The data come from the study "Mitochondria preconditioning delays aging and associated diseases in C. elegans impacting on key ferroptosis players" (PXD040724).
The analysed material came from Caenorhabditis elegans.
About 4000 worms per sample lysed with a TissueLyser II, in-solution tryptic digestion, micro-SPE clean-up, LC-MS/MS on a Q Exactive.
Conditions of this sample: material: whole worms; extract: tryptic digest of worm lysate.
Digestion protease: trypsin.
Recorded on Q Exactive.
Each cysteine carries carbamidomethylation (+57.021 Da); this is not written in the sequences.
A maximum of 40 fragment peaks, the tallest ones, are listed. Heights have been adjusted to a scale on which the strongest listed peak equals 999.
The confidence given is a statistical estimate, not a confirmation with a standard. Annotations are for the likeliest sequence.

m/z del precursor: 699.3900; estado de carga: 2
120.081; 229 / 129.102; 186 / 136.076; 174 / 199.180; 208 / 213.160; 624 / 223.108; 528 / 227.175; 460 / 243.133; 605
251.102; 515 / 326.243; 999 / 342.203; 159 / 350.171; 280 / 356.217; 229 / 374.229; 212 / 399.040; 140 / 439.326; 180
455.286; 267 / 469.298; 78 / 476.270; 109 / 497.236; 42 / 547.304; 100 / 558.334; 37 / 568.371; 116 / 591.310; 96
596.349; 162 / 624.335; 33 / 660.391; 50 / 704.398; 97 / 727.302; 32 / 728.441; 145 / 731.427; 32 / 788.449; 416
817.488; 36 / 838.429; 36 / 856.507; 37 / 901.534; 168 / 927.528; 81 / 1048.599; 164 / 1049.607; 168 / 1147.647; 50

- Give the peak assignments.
  120.08 imm. F | 129.10 y1-H2O | 136.08 imm. Y | 223.11 a2 | 251.10 b2 | 350.17 b3 | 476.27 y4 | 497.24 b4 | 547.30 y5 | 660.39 y6 | 731.43 y7 | 788.45 y8 | 901.53 y9 | 1048.60 y10 | 1049.61 y10+i

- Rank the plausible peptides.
  SYVFLGALASLEK
Confidence: 0.99
Also possible: nothing close